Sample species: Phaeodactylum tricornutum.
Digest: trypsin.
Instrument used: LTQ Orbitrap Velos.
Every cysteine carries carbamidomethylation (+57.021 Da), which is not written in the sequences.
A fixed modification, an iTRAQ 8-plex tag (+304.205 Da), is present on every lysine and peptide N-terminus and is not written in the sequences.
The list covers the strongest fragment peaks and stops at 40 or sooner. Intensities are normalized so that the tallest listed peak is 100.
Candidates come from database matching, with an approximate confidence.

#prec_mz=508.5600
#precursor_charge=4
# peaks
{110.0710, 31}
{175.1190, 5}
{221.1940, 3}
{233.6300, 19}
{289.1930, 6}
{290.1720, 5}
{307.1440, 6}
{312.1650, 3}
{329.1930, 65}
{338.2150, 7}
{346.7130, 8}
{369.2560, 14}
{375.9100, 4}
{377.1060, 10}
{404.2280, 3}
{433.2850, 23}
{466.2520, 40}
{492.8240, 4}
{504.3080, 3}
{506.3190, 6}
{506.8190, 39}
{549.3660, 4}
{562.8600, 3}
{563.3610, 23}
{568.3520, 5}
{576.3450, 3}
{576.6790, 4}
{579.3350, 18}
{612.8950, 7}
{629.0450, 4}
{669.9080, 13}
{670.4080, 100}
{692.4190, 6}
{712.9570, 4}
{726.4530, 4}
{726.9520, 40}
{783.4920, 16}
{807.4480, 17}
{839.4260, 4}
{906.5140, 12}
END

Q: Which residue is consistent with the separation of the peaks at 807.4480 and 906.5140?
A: Taking the difference yields 99.0660, in agreement with valine (V), residue mass 99.0684.

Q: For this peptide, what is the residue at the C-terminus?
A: Residue: arginine (R).

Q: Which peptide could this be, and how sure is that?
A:
1. KQFIVDIIHPGR: 0.99

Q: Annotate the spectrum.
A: {"110.0710": "immonium H", "175.1190": "y1", "233.6300": "y4^2", "290.1720": "y5^2", "312.1650": "y3-17", "329.1930": "y3", "346.7130": "y6^2", "369.2560": "b1^2", "404.2280": "y7^2", "433.2850": "b2^2", "466.2520": "y4", "504.3080": "p-17^4", "506.8190": "b3^2", "563.3610": "b4^2", "568.3520": "b9^3", "579.3350": "y5", "612.8950": "b5^2", "670.4080": "b6^2", "692.4190": "y6", "726.9520": "b7^2", "783.4920": "b8^2", "807.4480": "y7", "906.5140": "y8"}

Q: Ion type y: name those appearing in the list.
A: y1, y3, y4, y5, y6, y7 and y8.

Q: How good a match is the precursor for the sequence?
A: The m/z should be 508.5635 in theory, so the error is -7.0 ppm.

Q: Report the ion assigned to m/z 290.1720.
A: Ion y5^2 is the peak at m/z 290.1720: the last 5 residues (IHPGR), charge 2+.

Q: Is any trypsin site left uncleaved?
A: The missed-cleavage count is 1, with no cut after K1.